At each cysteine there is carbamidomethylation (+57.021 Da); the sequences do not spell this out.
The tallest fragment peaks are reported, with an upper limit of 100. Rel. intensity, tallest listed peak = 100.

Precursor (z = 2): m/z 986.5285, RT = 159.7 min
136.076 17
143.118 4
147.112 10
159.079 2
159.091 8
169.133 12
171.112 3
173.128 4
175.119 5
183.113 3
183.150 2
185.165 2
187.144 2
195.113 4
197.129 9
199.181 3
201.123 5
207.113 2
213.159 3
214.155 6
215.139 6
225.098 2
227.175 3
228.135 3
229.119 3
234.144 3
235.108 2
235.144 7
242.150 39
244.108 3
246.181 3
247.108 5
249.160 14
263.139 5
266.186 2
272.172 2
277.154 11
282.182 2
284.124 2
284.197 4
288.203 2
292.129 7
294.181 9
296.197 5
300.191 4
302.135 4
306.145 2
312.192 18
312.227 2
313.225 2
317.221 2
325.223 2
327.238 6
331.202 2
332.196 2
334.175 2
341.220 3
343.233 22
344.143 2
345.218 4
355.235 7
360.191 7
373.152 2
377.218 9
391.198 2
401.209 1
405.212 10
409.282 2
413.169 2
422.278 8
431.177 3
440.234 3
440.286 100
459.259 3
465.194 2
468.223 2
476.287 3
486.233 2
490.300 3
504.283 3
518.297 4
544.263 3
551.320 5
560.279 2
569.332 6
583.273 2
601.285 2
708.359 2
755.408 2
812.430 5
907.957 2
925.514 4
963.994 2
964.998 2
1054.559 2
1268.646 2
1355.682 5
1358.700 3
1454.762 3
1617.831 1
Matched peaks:
* 136.076 = immonium Y
* 143.118 = internal-GI-CO
* 147.112 = y1
* 159.091 = immonium W
* 169.133 = internal-PV-CO
* 171.112 = internal-GI
* 195.113 = internal-PP
* 197.129 = internal-PV
* 199.181 = internal-II-CO
* 201.123 = internal-VE-CO
* 214.155 = a3
* 227.175 = internal-II
* 229.119 = internal-VE
* 235.144 = internal-YV-CO
* 242.150 = b3
* 244.108 = internal-GW
* 246.181 = y2
* 249.160 = internal-IY-CO
* 263.139 = internal-YV
* 277.154 = internal-IY
* 284.124 = internal-VSD-H2O
* 284.197 = internal-GII
* 294.181 = internal-PPV
* 302.135 = internal-VSD
* 325.223 = y3-H2O
* 327.238 = a4
* 343.233 = y3
* 344.143 = internal-DVE
* 355.235 = b4
* 373.152 = internal-GWE
* 422.278 = y4-H2O
* 431.177 = internal-SDVE
* 440.286 = y4
* 486.233 = internal-ELGW
* 490.300 = a5
* 518.297 = b5
* 551.320 = y5-H2O
* 569.332 = y5
* 755.408 = y6
* 812.430 = y7
* 925.514 = y8
* 1054.559 = y9
* 1268.646 = y11
* 1355.682 = y12
* 1454.762 = y13
* 1617.831 = y14
Ranking:
#1 AGIIYVSDVELGWEPPVK | very strong
PTMs: none
Formula: C93H142N20O27
Mass error: +3.6 ppm
Intensity explained: 69%
Backbone bonds with an ion: 14 of 17
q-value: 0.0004
Order not shown by the fragments: A1-I3, D8-V9

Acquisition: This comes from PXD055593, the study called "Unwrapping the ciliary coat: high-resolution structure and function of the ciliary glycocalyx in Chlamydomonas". Sample species: Chlamydomonas reinhardtii. Digestion was done with trypsin. Precursors were fragmented using HCD; instrument: Q Exactive HF.